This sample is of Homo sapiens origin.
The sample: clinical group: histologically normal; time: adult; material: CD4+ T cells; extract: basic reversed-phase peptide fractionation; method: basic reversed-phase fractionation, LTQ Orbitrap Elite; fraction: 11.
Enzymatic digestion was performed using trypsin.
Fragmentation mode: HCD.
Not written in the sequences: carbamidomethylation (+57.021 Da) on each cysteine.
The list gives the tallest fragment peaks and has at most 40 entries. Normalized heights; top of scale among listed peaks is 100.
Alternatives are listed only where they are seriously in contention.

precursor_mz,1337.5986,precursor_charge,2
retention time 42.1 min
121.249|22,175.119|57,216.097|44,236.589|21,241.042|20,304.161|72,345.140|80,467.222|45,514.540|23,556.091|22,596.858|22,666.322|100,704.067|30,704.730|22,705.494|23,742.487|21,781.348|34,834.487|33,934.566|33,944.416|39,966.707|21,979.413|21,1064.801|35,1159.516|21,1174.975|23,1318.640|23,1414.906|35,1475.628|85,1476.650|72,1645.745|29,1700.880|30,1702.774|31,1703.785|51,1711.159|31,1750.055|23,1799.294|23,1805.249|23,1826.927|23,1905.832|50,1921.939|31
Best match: SQELSGPASN(+0.98)GGISQTNTYDAQYER
Posterior probability: 98%
Modified residues: deamidation on N10; Molecular formula: C110H168N32O46; Monoisotopic mass: 2673.1790 Da; Mass error: +1.3 ppm; Explained intensity: 48%; Protein match: Ankyrin repeat domain-containing protein 13A (ANKRD13A, Q8IZ07); Position in protein: 502-526; Observed mass: 2673.183 Da
Fragment annotation:
mz,ion
666.32,y5
1475.63,y12
345.14,b3
304.16,y2
175.12,y1
1703.79,y15 13C
467.22,y3
216.10,b2
944.42,y7
781.35,y6
1702.77,y15
1645.75,y14
1159.52,y9